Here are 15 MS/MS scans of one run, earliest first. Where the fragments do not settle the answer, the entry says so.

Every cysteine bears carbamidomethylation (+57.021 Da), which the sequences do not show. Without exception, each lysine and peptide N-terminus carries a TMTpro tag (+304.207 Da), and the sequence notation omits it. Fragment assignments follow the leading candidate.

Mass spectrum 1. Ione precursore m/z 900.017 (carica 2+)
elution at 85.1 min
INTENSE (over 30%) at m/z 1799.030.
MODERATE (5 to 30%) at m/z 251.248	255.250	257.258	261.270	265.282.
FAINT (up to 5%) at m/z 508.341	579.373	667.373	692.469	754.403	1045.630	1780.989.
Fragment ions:
508.341: y2
579.373: y3
1045.630: y7
667.373: b3
754.403: b4
1799.030: parent
Ranking: {"AQYSPQQLAGK": "90%"}
Modified residues: only the fixed ones
Chemical formula: C68[13C]14H133N17[15N]4O23
Measured neutral mass: 1798.019 Da

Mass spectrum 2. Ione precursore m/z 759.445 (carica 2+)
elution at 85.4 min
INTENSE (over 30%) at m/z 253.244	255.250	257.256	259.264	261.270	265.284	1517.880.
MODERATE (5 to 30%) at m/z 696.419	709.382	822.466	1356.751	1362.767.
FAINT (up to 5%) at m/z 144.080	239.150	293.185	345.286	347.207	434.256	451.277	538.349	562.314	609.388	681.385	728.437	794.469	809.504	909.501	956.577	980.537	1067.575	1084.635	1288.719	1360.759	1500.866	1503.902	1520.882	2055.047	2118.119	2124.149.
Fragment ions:
538.349: y2
609.388: y3
696.419: y4
809.504: y5
956.577: y6
1084.635: y7
434.256: b1
562.314: b2
709.382: b3
822.466: b4
909.501: b5
980.537: b6
1067.575: b7
681.385: a3
794.469: a4
1517.880: parent
Ranking: {"EQFISASK": "90%"}
Modified residues: only the fixed ones
Chemical formula: C56[13C]14H114N12[15N]4O20
Measured neutral mass: 1516.875 Da

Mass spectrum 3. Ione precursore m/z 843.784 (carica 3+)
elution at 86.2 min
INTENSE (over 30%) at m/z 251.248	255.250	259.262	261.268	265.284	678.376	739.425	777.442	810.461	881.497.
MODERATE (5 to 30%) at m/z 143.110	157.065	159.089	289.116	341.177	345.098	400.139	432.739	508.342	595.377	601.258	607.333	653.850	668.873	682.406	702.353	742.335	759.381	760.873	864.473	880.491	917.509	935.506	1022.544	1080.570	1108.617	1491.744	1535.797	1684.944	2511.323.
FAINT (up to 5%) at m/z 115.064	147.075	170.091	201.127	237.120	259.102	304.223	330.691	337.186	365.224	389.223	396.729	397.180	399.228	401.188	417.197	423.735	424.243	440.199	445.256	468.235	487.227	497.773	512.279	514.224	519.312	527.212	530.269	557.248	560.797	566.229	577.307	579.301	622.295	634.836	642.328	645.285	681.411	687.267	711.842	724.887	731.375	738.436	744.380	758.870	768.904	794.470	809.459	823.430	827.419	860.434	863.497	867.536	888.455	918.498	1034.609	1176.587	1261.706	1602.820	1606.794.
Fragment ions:
508.342: y2
595.377: y3
682.406: y4
739.425: y5
810.461: y6
881.497: y7
1108.617: y10
668.873: y12++
607.333: b3
678.376: b4
777.442: b5
864.473: b6
935.506: b7
1022.544: b8
396.729: y6-H2O++
863.497: y7-H2O
432.739: y7-NH3++
917.509: b7-H2O
918.498: b7-NH3
1176.587: b10-NH3
259.102: int(SGN)
289.116: int(GSSG)
Ranking: {"QSSAVSASGNLN[Deamidated]GGIAAGSSGK": "90%"}
Modified residues: deamidation on N12
Chemical formula: C92[13C]14H179N27[15N]4O39
Measured neutral mass: 2528.330 Da

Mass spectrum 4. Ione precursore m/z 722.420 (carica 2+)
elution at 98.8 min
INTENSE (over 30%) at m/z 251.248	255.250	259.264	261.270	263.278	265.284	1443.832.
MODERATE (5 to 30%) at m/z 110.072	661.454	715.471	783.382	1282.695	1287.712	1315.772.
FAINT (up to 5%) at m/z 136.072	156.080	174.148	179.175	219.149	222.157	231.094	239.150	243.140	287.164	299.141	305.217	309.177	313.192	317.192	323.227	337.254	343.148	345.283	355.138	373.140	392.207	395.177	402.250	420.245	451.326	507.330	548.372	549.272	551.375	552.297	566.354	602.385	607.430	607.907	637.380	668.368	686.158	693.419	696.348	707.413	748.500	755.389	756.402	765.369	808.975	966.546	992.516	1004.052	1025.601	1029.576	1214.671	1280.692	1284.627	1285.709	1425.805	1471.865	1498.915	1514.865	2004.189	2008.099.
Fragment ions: -
Ranking: not identified
Measured neutral mass: 1442.825 Da

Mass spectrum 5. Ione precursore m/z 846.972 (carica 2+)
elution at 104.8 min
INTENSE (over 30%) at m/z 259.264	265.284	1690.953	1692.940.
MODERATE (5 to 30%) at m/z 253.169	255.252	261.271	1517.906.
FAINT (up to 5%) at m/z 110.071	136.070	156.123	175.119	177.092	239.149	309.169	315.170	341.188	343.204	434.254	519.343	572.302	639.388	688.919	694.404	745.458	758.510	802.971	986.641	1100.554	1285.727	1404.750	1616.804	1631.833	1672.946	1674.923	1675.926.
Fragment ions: -
Ranking: unassigned
Measured neutral mass: 1691.929 Da

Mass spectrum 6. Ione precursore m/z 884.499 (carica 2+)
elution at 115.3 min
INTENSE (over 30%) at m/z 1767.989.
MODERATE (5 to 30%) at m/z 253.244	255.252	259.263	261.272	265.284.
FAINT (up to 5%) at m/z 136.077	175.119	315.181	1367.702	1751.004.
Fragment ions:
175.119: y1
1367.702: b10
1767.989: parent
136.077: imm. Y
Ranking: {"GDLTLYQSNAILR": "50%", "GDITLYQSNAILR": "10%", "other": "40%"}
I/L variants: identical fragment masses.
Measured neutral mass: 1766.983 Da

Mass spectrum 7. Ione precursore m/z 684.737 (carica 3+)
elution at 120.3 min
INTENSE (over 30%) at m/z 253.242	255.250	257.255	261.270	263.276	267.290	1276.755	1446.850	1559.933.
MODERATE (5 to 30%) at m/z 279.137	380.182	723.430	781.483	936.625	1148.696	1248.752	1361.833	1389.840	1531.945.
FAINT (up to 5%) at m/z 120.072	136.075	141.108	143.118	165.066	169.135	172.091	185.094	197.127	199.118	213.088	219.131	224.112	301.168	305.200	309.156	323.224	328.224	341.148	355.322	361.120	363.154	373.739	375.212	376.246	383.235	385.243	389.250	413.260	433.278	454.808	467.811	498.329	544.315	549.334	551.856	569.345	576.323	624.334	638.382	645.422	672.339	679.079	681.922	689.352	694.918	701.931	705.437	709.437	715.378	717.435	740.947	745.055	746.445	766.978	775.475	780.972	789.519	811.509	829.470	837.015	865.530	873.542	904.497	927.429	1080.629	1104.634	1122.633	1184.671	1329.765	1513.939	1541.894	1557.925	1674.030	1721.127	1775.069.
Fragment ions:
279.137: y2
380.182: y3
904.497: y8
376.246: b1
433.278: b2
936.625: b4
1148.696: b6
1276.755: b7
1389.840: b8
1446.850: b9
1559.933: b10
837.015: b11++
1248.752: a7
1531.945: a10
328.224: int(IIT)
341.148: int(PDQ)
385.243: int(GIIT)
624.334: int(PDQIGI)
136.075: imm. Y
Ranking: {"AGAKPDQIGIITPY": "99%"}
Modified residues: only the fixed ones
Chemical formula: C82[13C]14H156N18[15N]4O26
Measured neutral mass: 2051.189 Da

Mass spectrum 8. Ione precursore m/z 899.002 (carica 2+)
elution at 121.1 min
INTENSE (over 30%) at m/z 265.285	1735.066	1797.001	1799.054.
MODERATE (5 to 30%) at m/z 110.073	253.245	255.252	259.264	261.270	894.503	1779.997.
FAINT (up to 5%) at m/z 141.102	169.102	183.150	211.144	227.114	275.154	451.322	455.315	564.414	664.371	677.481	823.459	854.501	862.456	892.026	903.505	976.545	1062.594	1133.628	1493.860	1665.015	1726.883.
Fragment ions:
227.114: y2
664.371: y6
903.505: y9
823.459: b5
894.503: b6
1062.594: b8
1133.628: b9
1797.001: parent
110.073: imm. H
Ranking: {"NSFGLAPAAPLQVHA": "90%"}
Modified residues: only the fixed ones
Chemical formula: C76[13C]7H130N20[15N]2O22
Measured neutral mass: 1795.989 Da

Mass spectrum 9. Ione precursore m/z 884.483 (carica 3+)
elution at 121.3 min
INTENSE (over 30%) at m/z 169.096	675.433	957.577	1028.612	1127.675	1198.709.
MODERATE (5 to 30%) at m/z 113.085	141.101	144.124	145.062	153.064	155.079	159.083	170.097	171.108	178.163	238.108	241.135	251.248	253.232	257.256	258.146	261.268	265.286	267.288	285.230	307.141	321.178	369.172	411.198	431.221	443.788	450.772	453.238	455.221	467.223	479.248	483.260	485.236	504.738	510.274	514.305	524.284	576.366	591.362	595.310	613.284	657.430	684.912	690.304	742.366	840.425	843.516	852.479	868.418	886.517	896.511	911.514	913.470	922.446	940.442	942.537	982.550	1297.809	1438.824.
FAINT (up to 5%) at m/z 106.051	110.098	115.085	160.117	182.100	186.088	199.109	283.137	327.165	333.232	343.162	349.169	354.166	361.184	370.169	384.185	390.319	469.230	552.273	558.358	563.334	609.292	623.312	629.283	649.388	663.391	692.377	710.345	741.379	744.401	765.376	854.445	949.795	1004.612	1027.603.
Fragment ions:
258.146: y3
742.366: y9
576.366: b3
675.433: b4
843.516: b6
957.577: b8
1028.612: b9
1127.675: b10
1198.709: b11
485.236: y6-H2O
558.358: b3-H2O
657.430: b4-H2O
141.101: int(PA-CO)
145.062: int(GS)
169.096: int(PA)
186.088: int(AGG)
283.137: int(PAGG)
327.165: int(SAAP)
343.162: int(SSAP)
384.185: int(PGSAA)
170.097: int(PA) isotope
Ranking: {"LASVPAGGAVAVSAAPGSAAPAASSAPAA": "90%"}
Modified residues: only the fixed ones
Chemical formula: C109[13C]7H192N30[15N]2O38
Measured neutral mass: 2650.427 Da

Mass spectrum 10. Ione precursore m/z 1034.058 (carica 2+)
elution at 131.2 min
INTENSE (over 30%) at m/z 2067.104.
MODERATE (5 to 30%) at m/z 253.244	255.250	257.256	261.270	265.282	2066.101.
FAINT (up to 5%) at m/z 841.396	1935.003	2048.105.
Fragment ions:
841.396: b5
2067.104: parent
Ranking: {"CSTSTPAFFAEKL": "60%", "other": "40%"}
Measured neutral mass: 2066.101 Da

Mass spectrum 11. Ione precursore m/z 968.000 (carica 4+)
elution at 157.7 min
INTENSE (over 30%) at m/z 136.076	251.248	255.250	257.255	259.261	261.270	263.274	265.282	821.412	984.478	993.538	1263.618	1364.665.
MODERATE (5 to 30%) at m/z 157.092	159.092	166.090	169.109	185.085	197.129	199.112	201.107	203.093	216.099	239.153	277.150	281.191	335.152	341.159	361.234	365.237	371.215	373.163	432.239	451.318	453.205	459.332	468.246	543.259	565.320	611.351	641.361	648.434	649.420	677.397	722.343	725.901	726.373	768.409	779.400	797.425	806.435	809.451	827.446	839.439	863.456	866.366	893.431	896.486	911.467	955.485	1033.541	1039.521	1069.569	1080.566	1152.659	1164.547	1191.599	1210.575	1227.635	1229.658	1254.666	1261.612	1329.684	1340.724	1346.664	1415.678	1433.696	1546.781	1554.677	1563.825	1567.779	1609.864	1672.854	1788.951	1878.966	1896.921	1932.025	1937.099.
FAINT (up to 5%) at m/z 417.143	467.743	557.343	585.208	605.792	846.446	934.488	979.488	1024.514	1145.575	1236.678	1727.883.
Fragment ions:
451.318: y1
611.351: y2
797.425: y3
911.467: y4
1039.521: y5
846.446: y11++
722.343: b3
821.412: b4
984.478: b5
1210.575: b7
1878.966: b13
1433.696: b9-H2O
1546.781: b10-H2O
136.076: imm. Y
159.092: imm. W
Ranking: {"CQEVYPELQITNVVEANQPVTIQNWCK": "90%"}
Modified residues: only the fixed ones
Chemical formula: C158[13C]14H272N40[15N]4O52S2
Measured neutral mass: 3867.971 Da

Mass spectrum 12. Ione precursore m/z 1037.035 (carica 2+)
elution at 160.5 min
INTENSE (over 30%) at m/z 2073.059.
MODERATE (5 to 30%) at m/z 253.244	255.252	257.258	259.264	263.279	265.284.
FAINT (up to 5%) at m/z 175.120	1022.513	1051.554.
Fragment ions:
175.120: y1
1051.554: y8
1022.513: b6
2073.059: parent
Ranking: {"SCDELIPEYLNFIR": "60%", "other": "40%"}
Measured neutral mass: 2072.055 Da

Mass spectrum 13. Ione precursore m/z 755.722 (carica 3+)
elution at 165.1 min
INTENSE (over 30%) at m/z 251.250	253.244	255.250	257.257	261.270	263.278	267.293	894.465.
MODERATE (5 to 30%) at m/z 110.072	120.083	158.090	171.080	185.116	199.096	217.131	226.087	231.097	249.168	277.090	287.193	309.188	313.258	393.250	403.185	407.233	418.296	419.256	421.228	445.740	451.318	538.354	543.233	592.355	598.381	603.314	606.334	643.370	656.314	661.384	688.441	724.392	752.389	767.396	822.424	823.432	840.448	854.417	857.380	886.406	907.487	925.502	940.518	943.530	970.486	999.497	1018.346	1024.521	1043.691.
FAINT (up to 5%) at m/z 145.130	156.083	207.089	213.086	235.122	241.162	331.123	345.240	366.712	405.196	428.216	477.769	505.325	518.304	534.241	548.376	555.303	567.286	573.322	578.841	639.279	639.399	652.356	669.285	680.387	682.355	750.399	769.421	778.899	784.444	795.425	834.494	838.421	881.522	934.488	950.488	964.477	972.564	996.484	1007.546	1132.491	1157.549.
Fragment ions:
543.233: y4
656.314: y5
886.406: y7
999.497: y8
1157.549: y10
418.296: b1
505.325: b2
592.355: b3
752.389: b4
823.432: b5
894.465: b6
1007.546: b7
639.279: y5-NH3
724.392: a4
110.072: imm. H
Ranking: {"LSSCAALTSALTELNHCL": "90%"}
Modified residues: only the fixed ones
Chemical formula: C89[13C]7H162N24[15N]2O32S2
Measured neutral mass: 2264.144 Da

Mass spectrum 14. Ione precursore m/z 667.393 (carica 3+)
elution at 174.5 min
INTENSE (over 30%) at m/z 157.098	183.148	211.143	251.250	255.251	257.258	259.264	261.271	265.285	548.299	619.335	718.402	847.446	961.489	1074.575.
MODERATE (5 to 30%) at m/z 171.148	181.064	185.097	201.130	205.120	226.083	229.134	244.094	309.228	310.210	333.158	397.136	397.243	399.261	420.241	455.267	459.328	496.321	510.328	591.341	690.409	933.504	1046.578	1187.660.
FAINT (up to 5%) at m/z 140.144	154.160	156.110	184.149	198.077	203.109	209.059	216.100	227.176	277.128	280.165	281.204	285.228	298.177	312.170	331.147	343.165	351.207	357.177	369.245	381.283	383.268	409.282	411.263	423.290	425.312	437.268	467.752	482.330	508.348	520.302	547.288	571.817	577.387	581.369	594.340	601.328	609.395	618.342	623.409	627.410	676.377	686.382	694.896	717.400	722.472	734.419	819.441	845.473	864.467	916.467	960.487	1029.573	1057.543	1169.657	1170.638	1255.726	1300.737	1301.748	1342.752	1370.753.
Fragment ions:
205.120: y2
420.241: b1
548.299: b2
619.335: b3
718.402: b4
847.446: b5
961.489: b6
1074.575: b7
1187.660: b8
1300.737: b9
601.328: b3-H2O
1057.543: b7-NH3
1169.657: b8-H2O
1170.638: b8-NH3
1370.753: b10-NH3
520.302: a2
591.341: a3
690.409: a4
1046.578: a7
280.165: int(LSP-H2O)
298.177: int(LSP)
310.210: int(PLV)
357.177: int(ENI)
397.243: int(SPLV)
409.282: int(PLVV)
508.348: int(PLVVV)
1301.748: b9 isotope
Ranking: {"DQAVENILLSPLVVVS": "99%"}
Modified residues: only the fixed ones
Chemical formula: C84[13C]7H155N19[15N]2O28
Measured neutral mass: 1999.157 Da

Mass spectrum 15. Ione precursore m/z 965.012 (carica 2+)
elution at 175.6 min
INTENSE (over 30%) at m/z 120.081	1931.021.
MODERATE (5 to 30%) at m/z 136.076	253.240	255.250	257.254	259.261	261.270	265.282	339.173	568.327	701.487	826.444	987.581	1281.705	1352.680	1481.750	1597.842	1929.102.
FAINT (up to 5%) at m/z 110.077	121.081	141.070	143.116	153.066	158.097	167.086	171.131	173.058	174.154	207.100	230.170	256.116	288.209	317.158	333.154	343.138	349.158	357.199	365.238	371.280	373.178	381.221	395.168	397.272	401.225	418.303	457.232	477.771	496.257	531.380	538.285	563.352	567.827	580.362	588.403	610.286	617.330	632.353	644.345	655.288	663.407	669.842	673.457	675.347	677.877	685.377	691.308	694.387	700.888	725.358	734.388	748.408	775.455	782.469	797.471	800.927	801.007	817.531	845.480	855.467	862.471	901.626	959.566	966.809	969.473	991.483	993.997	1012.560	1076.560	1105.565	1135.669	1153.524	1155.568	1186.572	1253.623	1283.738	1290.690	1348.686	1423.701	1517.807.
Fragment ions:
418.303: b1
531.380: b2
588.403: b3
701.487: b4
987.581: b7
1281.705: b9
1597.842: b12
120.081: imm. F
Ranking: {"IIGINGDFFANMVVD": "60%", "other": "40%"}
Measured neutral mass: 1928.009 Da

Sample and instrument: Sample organism: Cricetulus griseus. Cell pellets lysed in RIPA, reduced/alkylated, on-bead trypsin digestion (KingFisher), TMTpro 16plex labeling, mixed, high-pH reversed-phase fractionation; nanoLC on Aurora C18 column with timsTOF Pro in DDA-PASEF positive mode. Conditions of this sample: run type: fraction series; strain: CHO-K1 GS; material: cells; extract: tryptic peptides, high pH reversed-phase fraction; fraction: fraction 3. Enzyme: trypsin. Instrument used: timsTOF Pro.